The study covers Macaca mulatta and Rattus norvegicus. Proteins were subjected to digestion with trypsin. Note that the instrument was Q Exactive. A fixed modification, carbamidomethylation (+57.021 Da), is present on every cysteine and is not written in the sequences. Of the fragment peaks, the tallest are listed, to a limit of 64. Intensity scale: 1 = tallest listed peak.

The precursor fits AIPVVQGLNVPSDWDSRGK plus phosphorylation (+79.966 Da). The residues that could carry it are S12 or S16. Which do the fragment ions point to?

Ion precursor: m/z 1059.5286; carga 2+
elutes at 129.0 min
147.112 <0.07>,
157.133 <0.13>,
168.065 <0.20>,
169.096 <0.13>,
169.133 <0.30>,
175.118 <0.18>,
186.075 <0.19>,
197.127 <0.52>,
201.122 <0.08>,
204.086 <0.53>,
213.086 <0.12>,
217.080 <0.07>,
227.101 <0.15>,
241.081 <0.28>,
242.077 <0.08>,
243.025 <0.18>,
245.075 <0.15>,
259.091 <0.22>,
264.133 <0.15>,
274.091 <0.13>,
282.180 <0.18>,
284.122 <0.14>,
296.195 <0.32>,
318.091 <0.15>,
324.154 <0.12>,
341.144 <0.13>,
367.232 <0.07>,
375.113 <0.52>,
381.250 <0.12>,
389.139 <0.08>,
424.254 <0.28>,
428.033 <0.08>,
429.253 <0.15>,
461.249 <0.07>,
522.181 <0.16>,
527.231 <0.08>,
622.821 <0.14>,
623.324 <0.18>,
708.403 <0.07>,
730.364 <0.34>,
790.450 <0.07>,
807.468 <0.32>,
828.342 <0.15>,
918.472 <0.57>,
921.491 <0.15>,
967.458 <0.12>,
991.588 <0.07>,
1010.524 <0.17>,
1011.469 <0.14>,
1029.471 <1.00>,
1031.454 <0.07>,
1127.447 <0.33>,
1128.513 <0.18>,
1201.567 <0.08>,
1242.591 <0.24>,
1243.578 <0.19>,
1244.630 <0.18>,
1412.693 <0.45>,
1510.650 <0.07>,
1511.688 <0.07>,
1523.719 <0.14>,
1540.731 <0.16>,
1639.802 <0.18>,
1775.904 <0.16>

Compatible with y(4) at 527.231 and y(6) at 828.342: S16. Not compatible: S12. The modified residue is S16: AIPVVQGLNVPSDWDS[Phospho]RGK.

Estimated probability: 90%
Peak identities:
* 147.112 = y(1)
* 157.133 = a(2)
* 282.180 = b(3)
* 296.195 = PVV internal
* 381.250 = b(4)
* 424.254 = PVVQ internal
* 429.253 = y(4)-H3PO4
* 527.231 = y(4)
* 730.364 = y(6)-H3PO4
* 828.342 = y(6)
* 918.472 = y(17)-H3PO4^2
* 967.458 = y(17)^2
* 991.588 = b(10)
* 1010.524 = prec-H3PO4^2
* 1029.471 = y(9)-H3PO4
* 1127.447 = y(9)
* 1412.693 = y(13)-H3PO4
* 1510.650 = y(13)
* 1540.731 = y(14)-H3PO4
* 1639.802 = y(15)-H3PO4